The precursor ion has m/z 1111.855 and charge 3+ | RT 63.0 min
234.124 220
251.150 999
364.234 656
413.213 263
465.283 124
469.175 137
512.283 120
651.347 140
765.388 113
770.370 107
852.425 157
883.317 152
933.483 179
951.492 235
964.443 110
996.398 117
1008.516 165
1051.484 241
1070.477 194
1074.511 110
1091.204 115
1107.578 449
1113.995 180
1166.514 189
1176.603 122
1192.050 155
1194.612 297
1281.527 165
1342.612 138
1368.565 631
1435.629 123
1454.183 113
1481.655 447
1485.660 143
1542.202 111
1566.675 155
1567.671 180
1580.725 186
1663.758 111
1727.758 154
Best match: IHITAN(+0.98)NSVGVSPESVM(+15.99)VLSN(+0.98)DSGHEEVHEK [0.80]; IHITANN(+0.98)SVGVSPESVM(+15.99)VLSN(+0.98)DSGHEEVHEK [0.15]
Organism: Cricetulus griseus
Interpreted peaks for the first candidate:
413.21,y3
512.28,y4
770.37,y6
964.44,y8
1051.48,y9
1166.51,y10
1281.53,y11
1368.57,y12
1481.66,y13
1580.73,y14
1727.76,y15
1070.48,y19^2
1114.00,y20^2
1192.05,y22^2
1485.66,y28^2
1542.20,y29^2
251.15,b2
364.23,b3
465.28,b4
651.35,b6
765.39,b7
852.43,b8
951.49,b9
1008.52,b10
1107.58,b11
1194.61,b12
1663.76,y15-CH4SO
933.48,b9-H2O
1176.60,b12-H2O

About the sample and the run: Biological source: Cricetulus griseus. The sample: strain: CHO cells; material: cells; extract: cell surface capture N-glycopeptides (biotin hydrazide, streptavidin, PNGaseF release). Cleaved with trypsin. For these measurements the instrument was Q Exactive HF-X.